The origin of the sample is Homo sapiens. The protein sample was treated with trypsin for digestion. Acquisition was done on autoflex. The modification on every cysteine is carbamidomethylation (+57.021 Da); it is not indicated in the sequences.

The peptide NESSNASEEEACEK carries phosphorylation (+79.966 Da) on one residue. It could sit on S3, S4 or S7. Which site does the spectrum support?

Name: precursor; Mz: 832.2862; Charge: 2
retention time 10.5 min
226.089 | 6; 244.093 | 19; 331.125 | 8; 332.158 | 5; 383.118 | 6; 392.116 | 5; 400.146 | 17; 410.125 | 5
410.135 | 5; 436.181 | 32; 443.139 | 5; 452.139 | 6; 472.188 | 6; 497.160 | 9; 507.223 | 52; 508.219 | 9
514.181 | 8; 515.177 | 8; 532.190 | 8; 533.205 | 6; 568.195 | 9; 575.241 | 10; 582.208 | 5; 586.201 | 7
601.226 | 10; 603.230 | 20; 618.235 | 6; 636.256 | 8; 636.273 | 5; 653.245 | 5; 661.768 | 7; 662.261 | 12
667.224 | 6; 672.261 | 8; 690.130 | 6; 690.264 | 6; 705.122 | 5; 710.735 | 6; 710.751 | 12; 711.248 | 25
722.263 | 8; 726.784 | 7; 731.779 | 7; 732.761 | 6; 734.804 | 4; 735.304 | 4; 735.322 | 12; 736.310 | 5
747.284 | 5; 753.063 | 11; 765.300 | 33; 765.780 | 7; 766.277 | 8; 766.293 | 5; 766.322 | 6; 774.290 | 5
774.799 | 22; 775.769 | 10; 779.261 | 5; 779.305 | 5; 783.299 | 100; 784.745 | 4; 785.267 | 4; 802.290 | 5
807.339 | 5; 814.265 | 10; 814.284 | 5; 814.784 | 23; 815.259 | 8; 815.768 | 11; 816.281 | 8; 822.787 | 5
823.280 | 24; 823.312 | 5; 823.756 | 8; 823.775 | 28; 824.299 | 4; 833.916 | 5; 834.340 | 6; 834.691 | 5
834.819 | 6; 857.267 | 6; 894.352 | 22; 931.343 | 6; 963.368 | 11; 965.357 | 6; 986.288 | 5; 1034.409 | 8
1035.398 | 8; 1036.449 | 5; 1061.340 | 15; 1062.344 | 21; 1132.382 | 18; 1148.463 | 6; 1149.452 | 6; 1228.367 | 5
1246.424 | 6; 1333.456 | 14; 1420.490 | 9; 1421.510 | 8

A modification at S7 accounts for b6 at 603.230, y8 at 1061.340 and y9 at 1132.382, whereas one at S4 does not. It is S7, and not S3, that fits b6 at 603.230, y8 at 1061.340 and y9 at 1132.382. The modified residue is S7: NESSNAS(+79.97)EEEACEK.

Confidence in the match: 99%
Assigned peaks: 436.181 -> y3 | 507.223 -> y4 | 636.273 -> y5 | 765.300 -> y6 | 894.352 -> y7 | 1061.340 -> y8 | 1132.382 -> y9 | 1246.424 -> y10 | 1333.456 -> y11 | 667.224 -> y11++ | 1420.490 -> y12 | 710.751 -> y12++ | 244.093 -> b2 | 331.125 -> b3 | 532.190 -> b5 | 603.230 -> b6 | 747.284 -> y6-H2O | 963.368 -> y8-H3PO4 | 1034.409 -> y9-H3PO4 | 1148.463 -> y10-H3PO4 | 618.235 -> y11-H3PO4++ | 661.768 -> y12-H3PO4++ | 766.277 -> y13-H2O++ | 400.146 -> b4-H2O | 514.181 -> b5-H2O | 515.177 -> b5-NH3 | 586.201 -> b6-NH3 | 672.261 -> b7-H3PO4 | 575.241 -> a6 | 783.299 -> parent-H3PO4++ | 823.280 -> parent-H2O++ | 823.775 -> parent-NH3++